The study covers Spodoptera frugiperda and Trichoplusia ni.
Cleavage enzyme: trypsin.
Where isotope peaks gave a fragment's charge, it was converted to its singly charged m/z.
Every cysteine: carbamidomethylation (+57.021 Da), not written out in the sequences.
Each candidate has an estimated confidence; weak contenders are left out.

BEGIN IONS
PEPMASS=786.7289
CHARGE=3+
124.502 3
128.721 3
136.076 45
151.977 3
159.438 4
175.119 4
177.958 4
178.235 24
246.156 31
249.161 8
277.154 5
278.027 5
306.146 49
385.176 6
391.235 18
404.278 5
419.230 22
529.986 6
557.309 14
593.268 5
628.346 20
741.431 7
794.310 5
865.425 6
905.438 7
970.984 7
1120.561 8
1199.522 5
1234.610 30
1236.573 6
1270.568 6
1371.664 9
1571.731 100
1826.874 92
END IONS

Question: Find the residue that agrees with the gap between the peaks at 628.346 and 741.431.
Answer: The gap comes to 113.085. The residue that fits is leucine or isoleucine (L/I), residue mass 113.084.

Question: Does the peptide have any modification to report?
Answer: Modifications to report: none.

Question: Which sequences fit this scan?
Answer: AAYIIPTADAHNSEYIAPVDAR, probability 0.99

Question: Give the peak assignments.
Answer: y17 1826.874, b3 306.146, immonium Y 136.076, y2 246.156, y11 1234.610, b4 419.230, y6 628.346, a4 391.235, y5 557.309, y12 1371.664, y10 1120.561, internal YI-CO 249.161, y17-NH3^2 905.438, y7 741.431, y16^2 865.425, internal PTAD 385.176, internal PTADAH 593.268, internal YI 277.154, y1 175.119

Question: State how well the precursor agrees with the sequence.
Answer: The calculated value is m/z 786.7290, and the resulting error is -0.1 ppm.

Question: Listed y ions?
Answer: y1, y2, y5, y6, y7, y10, y11, y12, y16 and y17.

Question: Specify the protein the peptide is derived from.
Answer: Xaa-Pro aminopeptidase ApepP isoform X1 (LOC113508972, A0A7E5X445, Trichoplusia ni), residues 70 to 91.

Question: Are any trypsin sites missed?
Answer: No site was missed.